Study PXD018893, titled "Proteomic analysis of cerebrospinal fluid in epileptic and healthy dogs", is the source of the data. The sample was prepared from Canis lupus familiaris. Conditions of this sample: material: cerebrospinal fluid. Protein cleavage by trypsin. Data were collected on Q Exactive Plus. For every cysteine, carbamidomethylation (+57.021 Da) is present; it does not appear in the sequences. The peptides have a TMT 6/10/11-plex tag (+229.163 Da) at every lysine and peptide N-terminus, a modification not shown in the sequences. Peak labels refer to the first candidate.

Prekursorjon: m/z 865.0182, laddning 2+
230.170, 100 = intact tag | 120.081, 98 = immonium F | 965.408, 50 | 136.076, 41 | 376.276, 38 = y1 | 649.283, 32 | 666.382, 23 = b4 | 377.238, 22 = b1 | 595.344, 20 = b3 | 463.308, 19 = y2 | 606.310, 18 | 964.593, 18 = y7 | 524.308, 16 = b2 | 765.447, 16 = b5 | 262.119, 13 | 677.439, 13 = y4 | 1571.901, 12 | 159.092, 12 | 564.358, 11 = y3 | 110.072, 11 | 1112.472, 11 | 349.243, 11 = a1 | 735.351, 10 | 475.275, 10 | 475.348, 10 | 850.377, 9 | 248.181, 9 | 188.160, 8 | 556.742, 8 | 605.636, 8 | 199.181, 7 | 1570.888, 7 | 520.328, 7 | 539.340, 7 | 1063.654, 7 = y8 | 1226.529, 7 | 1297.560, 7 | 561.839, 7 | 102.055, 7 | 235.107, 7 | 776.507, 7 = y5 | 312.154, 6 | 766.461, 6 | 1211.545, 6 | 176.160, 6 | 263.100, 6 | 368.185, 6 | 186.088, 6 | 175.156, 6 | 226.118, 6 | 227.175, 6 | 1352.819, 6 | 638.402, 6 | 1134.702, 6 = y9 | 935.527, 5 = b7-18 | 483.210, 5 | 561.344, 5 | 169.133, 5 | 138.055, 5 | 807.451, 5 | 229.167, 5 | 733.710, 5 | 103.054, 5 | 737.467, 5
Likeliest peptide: FFAAVSTVLTSK
Confidence: near certain
Modified residues: only the fixed ones | Elemental formula: C76[13C]8H135N15[15N]2O21 | Theoretical neutral mass: 1728.0228 Da | Precursor mass error: -0.5 ppm | Share of listed intensity explained: 49% | Bond coverage: 10 of 11 | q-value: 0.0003